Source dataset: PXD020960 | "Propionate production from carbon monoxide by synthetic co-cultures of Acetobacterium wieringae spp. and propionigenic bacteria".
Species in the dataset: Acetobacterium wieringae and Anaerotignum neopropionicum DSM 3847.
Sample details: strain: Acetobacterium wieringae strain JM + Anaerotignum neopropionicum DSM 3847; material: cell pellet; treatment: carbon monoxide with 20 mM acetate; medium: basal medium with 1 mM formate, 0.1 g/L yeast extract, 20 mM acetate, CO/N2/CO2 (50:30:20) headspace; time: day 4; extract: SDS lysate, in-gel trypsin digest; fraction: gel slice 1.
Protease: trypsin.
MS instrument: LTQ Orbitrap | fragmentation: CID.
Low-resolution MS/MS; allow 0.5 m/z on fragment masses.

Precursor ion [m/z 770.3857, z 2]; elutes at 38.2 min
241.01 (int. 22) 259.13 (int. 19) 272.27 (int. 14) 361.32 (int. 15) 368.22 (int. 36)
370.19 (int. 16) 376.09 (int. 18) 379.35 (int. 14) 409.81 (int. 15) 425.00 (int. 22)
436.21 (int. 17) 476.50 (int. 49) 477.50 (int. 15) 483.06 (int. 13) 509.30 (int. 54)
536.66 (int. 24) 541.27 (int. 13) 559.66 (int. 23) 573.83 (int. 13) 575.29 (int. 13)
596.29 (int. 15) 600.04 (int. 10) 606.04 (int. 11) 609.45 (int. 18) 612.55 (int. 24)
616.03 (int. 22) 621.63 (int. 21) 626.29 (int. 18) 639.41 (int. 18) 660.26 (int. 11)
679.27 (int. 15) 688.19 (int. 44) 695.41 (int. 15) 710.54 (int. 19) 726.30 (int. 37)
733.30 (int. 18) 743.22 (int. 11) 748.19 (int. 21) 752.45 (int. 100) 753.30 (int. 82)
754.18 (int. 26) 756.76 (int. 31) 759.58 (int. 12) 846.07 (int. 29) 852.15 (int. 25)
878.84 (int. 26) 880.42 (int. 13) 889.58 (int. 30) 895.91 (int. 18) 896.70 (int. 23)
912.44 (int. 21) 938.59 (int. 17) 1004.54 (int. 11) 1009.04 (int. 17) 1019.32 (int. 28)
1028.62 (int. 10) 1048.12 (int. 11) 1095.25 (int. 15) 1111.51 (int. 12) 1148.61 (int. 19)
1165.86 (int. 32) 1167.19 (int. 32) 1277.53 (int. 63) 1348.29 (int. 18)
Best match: M[+15.9949]NIFETQIAGRPF (prob. 0.95)
Formula: C69H106N18O20S | Calculated monoisotopic mass: 1538.7551 Da | Precursor error: +1.1 ppm | Intensity explained: 25% | Organism: Acetobacterium wieringae | Measured neutral mass: 1538.757 Da | Termini: one end was not made by the enzyme | Order not fixed by the main ion series: M1-I3, F4-E5, I8-A9, G10-R11, P12-F13
Annotation: y4 at 476.50; y4 M+1 at 477.50; y6 at 660.26; b12²⁺ or y12-H2O²⁺ at 688.19; b6 at 752.45; b7 at 880.42; y8 at 889.58; y10-NH3 at 1148.61; y10 at 1165.86; b11 at 1277.53